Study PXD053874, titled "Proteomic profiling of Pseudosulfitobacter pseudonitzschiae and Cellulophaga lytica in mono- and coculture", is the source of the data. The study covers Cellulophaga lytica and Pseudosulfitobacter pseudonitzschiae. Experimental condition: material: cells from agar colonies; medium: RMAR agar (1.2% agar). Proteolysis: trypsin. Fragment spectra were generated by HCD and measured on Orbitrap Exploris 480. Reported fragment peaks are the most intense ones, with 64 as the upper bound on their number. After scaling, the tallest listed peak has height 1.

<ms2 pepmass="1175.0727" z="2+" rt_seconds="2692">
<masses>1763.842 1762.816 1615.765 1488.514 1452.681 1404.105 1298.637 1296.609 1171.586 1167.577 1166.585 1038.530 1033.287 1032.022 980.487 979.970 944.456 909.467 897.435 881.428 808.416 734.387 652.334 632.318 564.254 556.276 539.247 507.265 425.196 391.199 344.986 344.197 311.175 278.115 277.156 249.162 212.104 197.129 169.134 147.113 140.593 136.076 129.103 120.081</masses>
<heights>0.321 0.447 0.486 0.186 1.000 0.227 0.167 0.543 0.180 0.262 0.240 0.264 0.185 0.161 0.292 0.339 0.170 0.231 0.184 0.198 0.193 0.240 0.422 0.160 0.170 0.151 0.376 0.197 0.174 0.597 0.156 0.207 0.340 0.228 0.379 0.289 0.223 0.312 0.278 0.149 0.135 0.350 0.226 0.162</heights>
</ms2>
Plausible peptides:
- LYNPVFYGVEEETGVLNYDK 0.99
Formula: C109H157N23O35; Error: +4.1 ppm; Intensity explained: 68%; Backbone bonds with an ion: 13 of 19; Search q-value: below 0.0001; From protein: Serine hydroxymethyltransferase (glyA, F0R9X8); Residues: 131-150; Organism: Cellulophaga lytica
Matched peaks: immonium F (120.081), y1-H2O (129.103), immonium Y (136.076), y1 (147.113), int(PV-CO) (169.134), int(PV) (197.129), int(NP) (212.104), a2 (249.162), b2 (277.156), int(YN) (278.115), int(PVF) (344.197), b3 (391.199), y3 (425.196), y4 (539.247), y5 (652.334), b6 (734.387), y7 (808.416), b7 (897.435), y8 (909.467), y17²⁺ (979.970), y9 (1038.530), y11 (1296.609), y13 (1452.681), y14 (1615.765), y15 (1762.816)